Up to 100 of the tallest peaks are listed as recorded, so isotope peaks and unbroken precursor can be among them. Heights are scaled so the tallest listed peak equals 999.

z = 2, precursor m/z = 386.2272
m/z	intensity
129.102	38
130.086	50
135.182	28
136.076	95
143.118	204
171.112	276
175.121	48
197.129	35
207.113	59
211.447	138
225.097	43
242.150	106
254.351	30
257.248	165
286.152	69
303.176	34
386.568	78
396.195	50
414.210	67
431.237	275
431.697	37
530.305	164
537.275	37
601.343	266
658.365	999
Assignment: LGAVQNR(+14.02), 75% / another sequence or form, 25%
Marked peaks: 143.118 a2, 171.112 b2, 242.150 b3, 286.152 y2-NH3, 303.176 y2, 414.210 y3-NH3, 431.237 y3, 530.305 y4, 601.343 y5, 658.365 y6

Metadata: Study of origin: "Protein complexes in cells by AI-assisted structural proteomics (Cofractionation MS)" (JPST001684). This sample is of Bacillus subtilis subsp. subtilis str. 168 origin. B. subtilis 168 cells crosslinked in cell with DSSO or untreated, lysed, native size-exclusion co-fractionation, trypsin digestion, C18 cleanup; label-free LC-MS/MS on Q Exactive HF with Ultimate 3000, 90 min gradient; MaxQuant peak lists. The sample: strain: 168. Protein cleavage by trypsin.